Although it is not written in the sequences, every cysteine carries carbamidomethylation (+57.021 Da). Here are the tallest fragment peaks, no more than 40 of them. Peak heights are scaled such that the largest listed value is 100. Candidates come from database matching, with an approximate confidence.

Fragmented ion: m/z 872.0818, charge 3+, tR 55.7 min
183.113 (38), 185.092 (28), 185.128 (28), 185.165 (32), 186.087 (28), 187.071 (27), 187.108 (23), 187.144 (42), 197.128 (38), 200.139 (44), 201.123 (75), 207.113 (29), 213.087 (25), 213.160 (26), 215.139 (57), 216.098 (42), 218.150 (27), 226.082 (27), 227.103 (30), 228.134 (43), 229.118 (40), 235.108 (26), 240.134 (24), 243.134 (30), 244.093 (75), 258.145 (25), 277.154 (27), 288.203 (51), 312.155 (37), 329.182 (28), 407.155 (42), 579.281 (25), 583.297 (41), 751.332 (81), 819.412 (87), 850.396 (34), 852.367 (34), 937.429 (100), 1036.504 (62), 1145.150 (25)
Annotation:
y2-H2O+: 200.139
y2-NH3+: 201.123
a2+: 216.098
y2+: 218.150
b2-H2O+: 226.082
b2+: 244.093
y3-H2O+: 329.182
b3+: 407.155
y5+: 579.281
y7+: 751.332
y8+: 850.396
y9+: 937.429
y10+: 1036.504
Leading candidate: NEYTNEANVDLTTLVSVGDTMEAK, highly likely, 90%
Modifications: none
Chemical formula: C109H176N28O44S
Calculated monoisotopic mass: 2613.2116 Da
Bonds covered: 8 of 23
Protein match: 30S ribosomal protein S1 (rps1, C7GDH9)
Protein positions: 50-73

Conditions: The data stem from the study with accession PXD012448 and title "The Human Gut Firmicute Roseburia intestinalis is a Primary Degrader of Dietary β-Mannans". The sample material stems from Roseburia intestinalis L1-82. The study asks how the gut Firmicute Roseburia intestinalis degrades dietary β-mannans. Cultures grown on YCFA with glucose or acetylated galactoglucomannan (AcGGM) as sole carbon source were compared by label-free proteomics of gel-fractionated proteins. The sample was digested using trypsin. Recorded with HCD fragmentation (instrument: Q Exactive).